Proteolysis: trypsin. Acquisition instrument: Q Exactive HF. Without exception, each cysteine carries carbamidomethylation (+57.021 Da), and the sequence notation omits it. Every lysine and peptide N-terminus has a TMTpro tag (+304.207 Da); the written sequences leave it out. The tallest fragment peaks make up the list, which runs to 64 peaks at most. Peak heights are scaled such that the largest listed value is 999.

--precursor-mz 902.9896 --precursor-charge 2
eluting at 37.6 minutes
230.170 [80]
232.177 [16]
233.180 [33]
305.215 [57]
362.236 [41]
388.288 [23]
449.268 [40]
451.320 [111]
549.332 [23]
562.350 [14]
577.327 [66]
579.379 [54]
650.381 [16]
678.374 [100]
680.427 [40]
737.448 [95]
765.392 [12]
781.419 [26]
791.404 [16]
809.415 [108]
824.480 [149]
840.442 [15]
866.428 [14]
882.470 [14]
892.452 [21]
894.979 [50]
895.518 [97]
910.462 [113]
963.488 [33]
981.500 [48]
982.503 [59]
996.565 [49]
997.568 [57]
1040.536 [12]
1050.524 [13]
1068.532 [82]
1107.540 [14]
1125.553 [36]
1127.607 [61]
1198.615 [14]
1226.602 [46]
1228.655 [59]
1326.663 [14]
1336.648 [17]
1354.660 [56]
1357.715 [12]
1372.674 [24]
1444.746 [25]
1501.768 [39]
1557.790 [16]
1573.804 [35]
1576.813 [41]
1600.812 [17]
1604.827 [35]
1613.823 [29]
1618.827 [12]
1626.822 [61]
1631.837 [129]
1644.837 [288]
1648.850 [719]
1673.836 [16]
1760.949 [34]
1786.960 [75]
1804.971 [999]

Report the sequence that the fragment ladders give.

Given a precursor m/z of 902.9896 and a charge of 2+, the neutral mass equals 1803.965 Da.

We read the y series from the C-terminus, starting from water plus a proton (19.018):
y1 451.320: +432.302 = K(+304.21)
y2 579.379: +128.059 = Q
y3 680.427: +101.048 = T
y4 737.448: +57.021 = G
y5 824.480: +87.032 = S
y6 895.518: +71.038 = A
y7 996.565: +101.047 = T
y8 1127.607: +131.042 = M
y9 1228.655: +101.048 = T
From: last y ion; to: whole peptide (MH+); difference: 576.32 = an unread stretch

b ions, from the N-terminus, starting at a proton (1.007):
b1 362.236: +361.229 = G with the terminal +304.21
b2 449.268: +87.032 = S
b3 577.327: +128.059 = Q
b4 678.374: +101.047 = T
b5 809.415: +131.041 = M
b6 910.462: +101.047 = T
b7 981.500: +71.038 = A
b8 1068.532: +87.032 = S
b9 1125.553: +57.021 = G
b10 1226.602: +101.049 = T
b11 1354.660: +128.058 = Q
Last b -> MH+ - H2O (whole peptide): 432.30 = K(+304.21)

The matched peptide is GSQTMTASGTQK, calculated mass 1803.965 Da.

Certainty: firm
Matched peaks: p (1804.97); y5 (824.48); b6 (910.46); y1 (451.32); b5 (809.42); b4 (678.37); y6 (895.52); y4 (737.45); b8 (1068.53); b3 (577.33); y8 (1127.61); y9 (1228.66); b7 isotope (982.50); intact tag (305.22); y7 isotope (997.57); b11 (1354.66); y2 (579.38); y7 (996.57); b7 (981.50); b10 (1226.60); b1 (362.24); y3 (680.43); b2 (449.27); b9 (1125.55); b7-H2O (963.49); a5 (781.42); a3 (549.33); b6-H2O (892.45); b11-H2O (1336.65); a4 (650.38); b5-H2O (791.40); b9-H2O (1107.54); y2-NH3 (562.35); a11 (1326.66); a6 (882.47); b8-H2O (1050.52); a8 (1040.54)